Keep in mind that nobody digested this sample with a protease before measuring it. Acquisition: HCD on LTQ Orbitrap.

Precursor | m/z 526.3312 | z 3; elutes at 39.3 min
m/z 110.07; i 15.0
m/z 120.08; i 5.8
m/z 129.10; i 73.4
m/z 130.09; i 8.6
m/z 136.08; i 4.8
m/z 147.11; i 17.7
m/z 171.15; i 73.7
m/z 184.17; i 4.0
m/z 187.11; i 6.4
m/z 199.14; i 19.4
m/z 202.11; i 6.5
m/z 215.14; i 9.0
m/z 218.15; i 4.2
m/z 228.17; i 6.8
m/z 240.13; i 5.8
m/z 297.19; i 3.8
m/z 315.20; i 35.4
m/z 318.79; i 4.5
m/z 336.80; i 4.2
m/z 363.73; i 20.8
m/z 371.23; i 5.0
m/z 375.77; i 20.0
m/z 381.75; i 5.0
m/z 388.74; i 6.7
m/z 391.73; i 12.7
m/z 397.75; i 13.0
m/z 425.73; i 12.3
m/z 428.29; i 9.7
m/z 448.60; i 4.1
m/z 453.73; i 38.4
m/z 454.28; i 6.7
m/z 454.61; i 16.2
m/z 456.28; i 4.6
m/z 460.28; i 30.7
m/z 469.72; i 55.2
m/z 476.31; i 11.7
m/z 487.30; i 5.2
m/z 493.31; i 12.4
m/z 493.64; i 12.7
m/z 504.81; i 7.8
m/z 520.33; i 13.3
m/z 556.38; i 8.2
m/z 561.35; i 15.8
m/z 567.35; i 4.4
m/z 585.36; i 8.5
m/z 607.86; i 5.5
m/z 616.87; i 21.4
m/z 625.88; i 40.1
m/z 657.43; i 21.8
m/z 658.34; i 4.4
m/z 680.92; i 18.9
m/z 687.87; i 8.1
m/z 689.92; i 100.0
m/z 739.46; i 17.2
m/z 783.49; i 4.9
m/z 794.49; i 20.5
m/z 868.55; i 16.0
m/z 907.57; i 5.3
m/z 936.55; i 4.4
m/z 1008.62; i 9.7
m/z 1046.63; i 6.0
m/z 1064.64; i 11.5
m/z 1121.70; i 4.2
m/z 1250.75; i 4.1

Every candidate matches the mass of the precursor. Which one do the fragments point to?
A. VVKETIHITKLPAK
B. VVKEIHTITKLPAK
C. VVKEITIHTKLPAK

C fits best. Matched b and y ions by option: 16 for A, 16 for B and 21 for C.

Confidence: confident, 99%
Annotated peaks: imm H at 110.07; y1-H2O at 129.10; y1-NH3 at 130.09; y1 at 147.11; a2 at 171.15; b2 at 199.14; internal-IT at 215.14; y2 at 218.15; internal-VK at 228.17; y3-H2O at 297.19; y3 at 315.20; internal-KEI at 371.23; y7-H2O++ at 388.74; y7++ at 397.75; y4 at 428.29; y8++ at 454.28; b4 at 456.28; y12+++ at 460.28; y13+++ at 493.31; y13+++ 13C at 493.64; y9++ at 504.81; parent-H2O+++ at 520.33; y5 at 556.38; y10++ at 561.35; y11-H2O++ at 616.87; y11++ at 625.88; y6 at 657.43; y12-H2O++ at 680.92; y12++ at 689.92; y13++ at 739.46; b7 at 783.49; y7 at 794.49; y8 at 907.57; y9 at 1008.62; y10 at 1121.70; y11 at 1250.75